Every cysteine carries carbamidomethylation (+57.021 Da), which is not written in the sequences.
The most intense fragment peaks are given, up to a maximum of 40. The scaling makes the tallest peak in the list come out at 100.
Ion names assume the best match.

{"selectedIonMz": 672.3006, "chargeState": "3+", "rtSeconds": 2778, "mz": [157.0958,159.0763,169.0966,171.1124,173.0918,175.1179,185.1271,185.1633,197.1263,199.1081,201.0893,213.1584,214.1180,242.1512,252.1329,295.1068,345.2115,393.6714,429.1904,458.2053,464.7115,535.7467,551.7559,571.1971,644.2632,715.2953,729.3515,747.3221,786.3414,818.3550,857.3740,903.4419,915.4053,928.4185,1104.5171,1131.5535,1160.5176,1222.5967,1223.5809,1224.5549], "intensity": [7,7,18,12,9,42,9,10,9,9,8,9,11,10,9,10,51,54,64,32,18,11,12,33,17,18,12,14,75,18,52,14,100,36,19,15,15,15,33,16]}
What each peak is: 345.2115 = y3; 747.3221 = y7; 818.3550 = y8; 915.4053 = y9; 458.2053 = b4; 644.2632 = b6; 715.2953 = b7; 786.3414 = b8; 393.6714 = b8++; 857.3740 = b9; 429.1904 = b9++; 928.4185 = b10; 464.7115 = b10++; 169.0966 = int PA; 171.1124 = int TP-CO; 173.0918 = int AT; 199.1081 = int TP; 214.1180 = int AAA; 571.1971 = int PAGDDD
Hits:
  DRDAADAAAAATPAGDDDPTK - firm, 99%
Monoisotopic mass: 2013.8876 Da | Mass error: -3.8 ppm | Matched intensity: 69% | Bond coverage: 10 of 20 | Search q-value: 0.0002 | Observed mass: 2013.880 Da | Order not fixed by the main ion series: D1-A4, A5-D6, A11-T12, G15-D18, P19-K21

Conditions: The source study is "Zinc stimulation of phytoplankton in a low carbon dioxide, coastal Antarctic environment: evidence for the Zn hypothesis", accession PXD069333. Conditions of this sample: organism: marine phytoplankton community (marine metagenome); material: seawater particulate biomass on GFF filter; setting: coastal Antarctic surface ocean, shipboard incubation. Digest: trypsin. Instrument | Orbitrap Fusion.